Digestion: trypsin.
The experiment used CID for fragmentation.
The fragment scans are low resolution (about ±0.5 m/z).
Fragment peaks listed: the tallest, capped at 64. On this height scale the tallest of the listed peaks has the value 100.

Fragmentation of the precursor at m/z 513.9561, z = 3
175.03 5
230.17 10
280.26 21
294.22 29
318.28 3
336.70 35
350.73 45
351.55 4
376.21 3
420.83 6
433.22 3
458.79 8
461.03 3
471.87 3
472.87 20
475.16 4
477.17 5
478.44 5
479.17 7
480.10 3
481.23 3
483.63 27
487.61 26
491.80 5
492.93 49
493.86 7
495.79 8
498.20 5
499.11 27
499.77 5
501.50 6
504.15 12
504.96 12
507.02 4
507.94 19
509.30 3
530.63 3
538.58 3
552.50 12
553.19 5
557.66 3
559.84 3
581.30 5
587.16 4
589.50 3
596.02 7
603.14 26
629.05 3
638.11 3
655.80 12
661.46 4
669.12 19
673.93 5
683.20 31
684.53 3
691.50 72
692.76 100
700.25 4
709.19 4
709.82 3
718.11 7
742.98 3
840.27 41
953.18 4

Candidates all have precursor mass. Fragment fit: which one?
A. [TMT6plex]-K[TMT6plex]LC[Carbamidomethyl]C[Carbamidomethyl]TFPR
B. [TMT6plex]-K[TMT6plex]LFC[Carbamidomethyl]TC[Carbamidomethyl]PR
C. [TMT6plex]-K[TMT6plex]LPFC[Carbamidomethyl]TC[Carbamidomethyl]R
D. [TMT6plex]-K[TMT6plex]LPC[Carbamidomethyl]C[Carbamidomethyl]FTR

Answer: C ([TMT6plex]-K[TMT6plex]LPFC[Carbamidomethyl]TC[Carbamidomethyl]R).

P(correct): 99%
Annotated peaks: 175.03 = y(1), 840.27 = y(6), 420.83 = y(6) 2+, 294.22 = b(1) 2+, 350.73 = b(2) 2+, 472.87 = b(4) 2+, 603.14 = b(6) 2+, 683.20 = b(7) 2+, 507.94 = parent-H2O 3+